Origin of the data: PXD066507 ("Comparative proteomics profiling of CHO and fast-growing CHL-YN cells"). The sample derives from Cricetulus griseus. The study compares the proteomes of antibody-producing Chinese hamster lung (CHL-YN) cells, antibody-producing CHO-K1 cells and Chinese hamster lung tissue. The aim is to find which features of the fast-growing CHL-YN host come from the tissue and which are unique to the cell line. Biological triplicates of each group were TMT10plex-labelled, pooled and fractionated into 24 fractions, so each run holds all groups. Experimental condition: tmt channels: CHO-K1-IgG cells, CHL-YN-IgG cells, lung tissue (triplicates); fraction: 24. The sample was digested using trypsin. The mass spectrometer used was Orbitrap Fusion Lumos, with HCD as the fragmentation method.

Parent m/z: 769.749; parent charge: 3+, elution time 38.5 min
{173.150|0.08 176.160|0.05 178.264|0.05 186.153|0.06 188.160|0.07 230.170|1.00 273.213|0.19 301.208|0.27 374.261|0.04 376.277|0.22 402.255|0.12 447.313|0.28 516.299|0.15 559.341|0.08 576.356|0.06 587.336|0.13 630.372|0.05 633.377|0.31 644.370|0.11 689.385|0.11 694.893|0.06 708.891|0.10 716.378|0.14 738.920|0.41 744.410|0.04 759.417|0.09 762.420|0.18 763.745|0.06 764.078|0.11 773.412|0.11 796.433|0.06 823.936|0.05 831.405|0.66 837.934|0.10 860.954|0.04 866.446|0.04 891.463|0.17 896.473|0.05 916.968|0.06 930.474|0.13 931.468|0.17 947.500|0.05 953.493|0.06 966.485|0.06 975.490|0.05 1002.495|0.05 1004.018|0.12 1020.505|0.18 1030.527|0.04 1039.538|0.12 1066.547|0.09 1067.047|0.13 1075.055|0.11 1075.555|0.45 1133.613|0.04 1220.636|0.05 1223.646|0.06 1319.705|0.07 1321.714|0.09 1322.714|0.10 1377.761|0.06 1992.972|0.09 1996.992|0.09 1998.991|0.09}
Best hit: (tmt)-ATNAEDVK(tmt)EEEGEAK(tmt) - 0.99
Modifications: a TMT 6/10/11-plex tag on the N-terminus, a TMT 6/10/11-plex tag on K8 and a TMT 6/10/11-plex tag on K15 | Theoretical neutral mass: 2306.2210 Da | Bond coverage: 14 of 14 | Precursor neutral mass: 2306.225 Da
Labelled peaks:
376.277: y1
447.313: y2
576.356: y3
633.377: y4
762.420: y5
891.463: y6
1020.505: y7
1377.761: y8
689.385: y8 2+
738.920: y9 2+
796.433: y10 2+
860.954: y11 2+
896.473: y12 2+
953.493: y13 2+
1004.018: y14 2+
301.208: b1
402.255: b2
516.299: b3
587.336: b4
716.378: b5
831.405: b6
930.474: b7
644.370: b8 2+
708.891: b9 2+
773.412: b10 2+
837.934: b11 2+
866.446: b12 2+
966.485: b14 2+
744.410: y5-H2O
1002.495: y7-H2O
273.213: a1
374.261: a2
559.341: a4
763.745: precursor-H2O 3+
764.078: precursor-NH3 3+
230.170: intact tag